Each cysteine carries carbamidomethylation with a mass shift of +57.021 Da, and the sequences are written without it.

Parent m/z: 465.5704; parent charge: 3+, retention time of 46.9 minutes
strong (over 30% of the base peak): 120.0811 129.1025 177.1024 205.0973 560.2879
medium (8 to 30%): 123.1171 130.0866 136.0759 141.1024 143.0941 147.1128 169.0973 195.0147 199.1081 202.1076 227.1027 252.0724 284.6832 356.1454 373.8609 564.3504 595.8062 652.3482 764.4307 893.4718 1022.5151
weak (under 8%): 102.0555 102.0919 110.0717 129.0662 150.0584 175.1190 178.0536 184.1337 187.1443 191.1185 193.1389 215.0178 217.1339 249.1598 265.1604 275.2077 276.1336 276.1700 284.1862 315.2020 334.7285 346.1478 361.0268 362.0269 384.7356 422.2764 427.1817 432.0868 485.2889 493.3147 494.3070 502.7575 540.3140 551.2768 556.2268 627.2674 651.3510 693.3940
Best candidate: GFAPEEAEAAFKK (0.99)
Formula: C64H95N15O20
Precursor error: +1.1 ppm
Matched intensity: 69%
Bond coverage: 11 of 12
Protein: Complex 1 LYR protein domain-containing protein (Esi_0221_0016, D7FRV6)
Protein's organism: Ectocarpus siliculosus
Neutral mass: 1393.689 Da
Stretches of unproven order: G1-F2
Marked peaks: 102.0555 imm E; 120.0811 imm F; 129.1025 y1-18; 130.0866 y1-17; 141.1024 int(AP-28); 147.1128 y1; 169.0973 int(AP); 177.1024 a2; 199.1081 int(PE-28); 205.0973 b2; 227.1027 int(PE); 275.2077 y2; 276.1336 b3; 276.1700 int(FK); 356.1454 int(PEE); 373.8609 y10^3+; 422.2764 y3; 427.1817 int(APEE); 493.3147 y4; 502.7575 y9-18^2+; 551.2768 y10-18^2+; 556.2268 int(PEEAE); 560.2879 y10^2+; 564.3504 y5; 595.8062 y11^2+; 693.3940 y6; 764.4307 y7; 893.4718 y8; 1022.5151 y9

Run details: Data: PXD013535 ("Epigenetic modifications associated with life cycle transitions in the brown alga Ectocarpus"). In terms of species, the sample is from Ectocarpus siliculosus. The sample: strain: Ec32; material: histones from isolated nuclei; extract: acid-extracted histones, SDS-PAGE gel band, protease digest. Enzyme: trypsin. Measured on Q Exactive HF-X (HCD).